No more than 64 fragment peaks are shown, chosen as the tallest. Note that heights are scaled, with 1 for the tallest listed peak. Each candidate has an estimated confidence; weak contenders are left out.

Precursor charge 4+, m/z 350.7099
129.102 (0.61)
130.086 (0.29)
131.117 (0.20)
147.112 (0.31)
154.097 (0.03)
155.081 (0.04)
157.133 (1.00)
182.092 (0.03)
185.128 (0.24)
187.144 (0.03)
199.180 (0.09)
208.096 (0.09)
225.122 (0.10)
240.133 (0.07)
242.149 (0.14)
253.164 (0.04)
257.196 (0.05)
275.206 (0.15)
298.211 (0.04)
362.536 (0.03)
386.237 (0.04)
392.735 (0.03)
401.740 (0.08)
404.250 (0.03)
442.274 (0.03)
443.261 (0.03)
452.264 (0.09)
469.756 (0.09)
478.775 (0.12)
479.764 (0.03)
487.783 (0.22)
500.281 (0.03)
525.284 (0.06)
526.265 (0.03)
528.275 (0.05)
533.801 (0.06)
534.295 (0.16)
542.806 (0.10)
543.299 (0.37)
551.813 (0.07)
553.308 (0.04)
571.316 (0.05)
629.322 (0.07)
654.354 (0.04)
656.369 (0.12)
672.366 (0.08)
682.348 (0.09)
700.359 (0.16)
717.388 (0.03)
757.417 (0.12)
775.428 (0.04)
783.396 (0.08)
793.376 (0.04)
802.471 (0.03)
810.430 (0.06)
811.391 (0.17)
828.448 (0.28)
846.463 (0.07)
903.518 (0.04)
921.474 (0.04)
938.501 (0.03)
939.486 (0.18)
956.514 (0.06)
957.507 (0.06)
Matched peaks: 147.11 -> y1 +K, 275.21 -> y2 +K, 404.25 -> y3 +E, 802.47 -> y6 +LRE, 401.74 -> y6 2+, 903.52 -> y7 +T, 452.26 -> y7 2+, 487.78 -> y8 2+ +A, 551.81 -> y9 2+ +Q, 185.13 -> b2 +AI, 298.21 -> b3 +L, 129.10 -> y1-H2O, 130.09 -> y1-NH3, 257.20 -> y2-H2O, 386.24 -> y3-H2O, 672.37 -> y5-NH3, 392.74 -> y6-H2O 2+, 443.26 -> y7-H2O 2+, 478.78 -> y8-H2O 2+, 542.81 -> y9-H2O 2+, 543.30 -> y9-NH3 2+, 157.13 -> a2, 242.15 -> int. LQ, 442.27 -> int. ATLR, 500.28 -> int. TLRE, 528.28 -> int. LREE
Match: AILQATLREEKK (0.99)
Modified residues: none | Theoretical neutral mass: 1398.8195 Da | Explained intensity: 59% | Protein match: Aminoacyl tRNA synthase complex-interacting multifunctional protein 1 (AIMP1, Q12904) | Protein positions: 36-47 | Measured neutral mass: 1398.810 Da | Order not fixed by the main ion series: A1-I2, L7-E9

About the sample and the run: Species of origin: Homo sapiens. The protein sample was treated with trypsin for digestion. Ions fragmented via HCD.